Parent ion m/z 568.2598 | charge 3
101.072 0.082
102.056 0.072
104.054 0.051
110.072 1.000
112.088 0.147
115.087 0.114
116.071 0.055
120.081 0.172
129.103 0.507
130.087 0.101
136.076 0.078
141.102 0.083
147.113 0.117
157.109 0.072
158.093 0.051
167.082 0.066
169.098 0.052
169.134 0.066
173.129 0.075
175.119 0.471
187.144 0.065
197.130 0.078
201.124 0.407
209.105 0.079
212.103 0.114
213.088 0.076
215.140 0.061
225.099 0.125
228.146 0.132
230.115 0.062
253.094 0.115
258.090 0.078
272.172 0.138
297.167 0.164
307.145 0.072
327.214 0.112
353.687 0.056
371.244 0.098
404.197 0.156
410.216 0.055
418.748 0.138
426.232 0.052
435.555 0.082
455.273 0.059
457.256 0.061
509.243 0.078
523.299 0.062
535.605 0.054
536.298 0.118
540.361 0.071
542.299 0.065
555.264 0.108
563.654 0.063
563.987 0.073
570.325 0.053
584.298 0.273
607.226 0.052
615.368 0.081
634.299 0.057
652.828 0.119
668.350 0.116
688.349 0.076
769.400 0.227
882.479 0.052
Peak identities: none made
Best match: unknown
Observed mass: 1701.758 Da

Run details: The sample comes from Neurospora crassa. The sample: strain: FGSC 2489; genotype: wild type; medium: Vogel's salts, pre-grown on 2% sucrose; treatment: D-galacturonic acid + L-rhamnose; dose: 1 mM each; time: 2 minute; extract: IMAC phosphopeptide enrichment. Instrument | Q Exactive.